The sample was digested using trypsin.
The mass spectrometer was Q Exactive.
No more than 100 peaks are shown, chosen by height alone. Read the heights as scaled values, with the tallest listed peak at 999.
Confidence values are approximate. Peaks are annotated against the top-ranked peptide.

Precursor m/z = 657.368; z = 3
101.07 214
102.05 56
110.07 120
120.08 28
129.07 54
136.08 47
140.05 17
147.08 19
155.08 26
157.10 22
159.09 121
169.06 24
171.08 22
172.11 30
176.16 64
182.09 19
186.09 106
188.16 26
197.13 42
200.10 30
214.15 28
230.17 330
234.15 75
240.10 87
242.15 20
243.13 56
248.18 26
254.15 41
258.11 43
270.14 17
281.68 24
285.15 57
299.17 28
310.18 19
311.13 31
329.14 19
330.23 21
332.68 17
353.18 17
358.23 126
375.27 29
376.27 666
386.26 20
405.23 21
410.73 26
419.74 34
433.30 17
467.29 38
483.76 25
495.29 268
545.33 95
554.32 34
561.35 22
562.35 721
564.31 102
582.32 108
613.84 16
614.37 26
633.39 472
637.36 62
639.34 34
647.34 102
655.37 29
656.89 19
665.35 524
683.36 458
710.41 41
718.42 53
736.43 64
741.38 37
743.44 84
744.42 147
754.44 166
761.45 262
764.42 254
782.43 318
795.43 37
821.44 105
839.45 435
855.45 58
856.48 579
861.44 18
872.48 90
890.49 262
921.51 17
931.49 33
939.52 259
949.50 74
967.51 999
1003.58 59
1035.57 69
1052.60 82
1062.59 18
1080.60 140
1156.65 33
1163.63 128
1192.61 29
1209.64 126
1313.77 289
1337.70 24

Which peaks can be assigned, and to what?
y1 +K[TMT6plex] at 376.27, y2 +W at 562.35, y2++ at 281.68, y3 +A at 633.39, y4 +Q at 761.45, y5 +E at 890.49, y6 +I at 1003.58, b1 +[TMT6plex]-Q at 358.23, b2 +H at 495.29, b3 +S at 582.32, b4 +T at 683.36, b5 +V at 782.43, b6 +G at 839.45, b7 +Q at 967.51, b8 +I at 1080.60, b9 +E at 1209.64, b10 +Q at 1337.70, y2-NH3 at 545.33, y4-H2O at 743.44, y4-NH3 at 744.42, y5-H2O at 872.48, b3-H2O at 564.31, b4-H2O at 665.35, b5-H2O at 764.42, b6-H2O at 821.44, b7-H2O at 949.50, b8-H2O at 1062.59, b9-NH3 at 1192.61, a1 at 330.23, a2 at 467.29, a3 at 554.32, a4 at 655.37, a5 at 754.44, a7 at 939.52, a8 at 1052.60, int. VG at 157.10, int. QA-CO at 172.11, int. GQ at 186.09, int. QA at 200.10, int. QI-CO at 214.15, int. EQ-H2O at 240.10, int. QI at 242.15, int. IE at 243.13, int. EQ at 258.11, int. VGQ at 285.15, int. GQI at 299.17, int. EQA-H2O at 311.13, int. EQA at 329.14, Q immonium at 101.07, E immonium at 102.05, H immonium at 110.07, W immonium at 159.09, whole tag at 230.17

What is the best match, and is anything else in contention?
[TMT6plex]-QHSTVGQIEQAWK[TMT6plex]
Match probability: 99%

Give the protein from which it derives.
Pentatricopeptide repeat-containing protein (NEMVEDRAFT_v1g245296, A7SHF8), residues 168 to 180.